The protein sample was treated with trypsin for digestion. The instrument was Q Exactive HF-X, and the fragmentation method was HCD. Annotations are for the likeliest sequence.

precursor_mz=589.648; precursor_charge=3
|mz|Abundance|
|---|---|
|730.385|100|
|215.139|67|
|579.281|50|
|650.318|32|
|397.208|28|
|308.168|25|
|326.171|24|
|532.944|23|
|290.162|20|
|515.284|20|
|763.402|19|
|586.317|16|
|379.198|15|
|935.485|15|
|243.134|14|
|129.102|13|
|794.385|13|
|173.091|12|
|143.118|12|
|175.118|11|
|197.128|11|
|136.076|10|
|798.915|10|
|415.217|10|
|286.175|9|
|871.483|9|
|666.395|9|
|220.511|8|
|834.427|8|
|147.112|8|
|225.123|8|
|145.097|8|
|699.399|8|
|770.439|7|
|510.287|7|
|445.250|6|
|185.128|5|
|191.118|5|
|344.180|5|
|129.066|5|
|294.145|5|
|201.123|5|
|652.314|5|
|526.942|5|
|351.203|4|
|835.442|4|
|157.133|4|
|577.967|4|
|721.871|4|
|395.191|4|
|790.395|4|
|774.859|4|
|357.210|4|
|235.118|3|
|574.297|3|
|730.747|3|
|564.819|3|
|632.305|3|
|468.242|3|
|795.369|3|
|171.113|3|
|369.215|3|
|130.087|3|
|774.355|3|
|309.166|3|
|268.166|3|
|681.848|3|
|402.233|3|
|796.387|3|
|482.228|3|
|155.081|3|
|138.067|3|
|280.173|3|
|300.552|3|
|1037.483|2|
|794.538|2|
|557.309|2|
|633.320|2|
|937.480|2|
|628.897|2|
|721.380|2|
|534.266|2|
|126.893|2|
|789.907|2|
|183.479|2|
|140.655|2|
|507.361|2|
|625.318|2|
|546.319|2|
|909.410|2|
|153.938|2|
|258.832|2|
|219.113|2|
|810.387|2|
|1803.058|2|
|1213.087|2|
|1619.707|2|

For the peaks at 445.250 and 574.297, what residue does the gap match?
They sit 129.047 apart, and that matches glutamate (E) (residue mass 129.043).

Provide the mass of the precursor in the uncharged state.
In daltons, 1765.922, from (m/z − 1.00728) × 3.

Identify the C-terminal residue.
Arginine, R.

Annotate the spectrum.
175.118  y1
445.250  y4
574.297  y5
794.385  y7
909.410  y8
625.318  y11^2
681.848  y12^2
730.385  y13^2
798.915  y14^2
532.944  y14^3
171.113  b2
308.168  b3
721.380  y13-H2O^2
721.871  y13-NH3^2
789.907  y14-H2O^2
790.395  y14-NH3^2
290.162  b3-H2O
143.118  a2
280.173  a3
666.395  internal PIRIAD
136.076  immonium Y

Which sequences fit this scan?
* GIHPIRIADGYEQAAR, 99%
Apparently also in the isolation window: EITALAPSTM[Oxidation]K [z=2] - y1 147.112, b2 243.134, y2 294.145, b3 344.180, b4 415.217, y4 482.228, y5 579.281, y6 650.318, y7 763.402, y9 935.485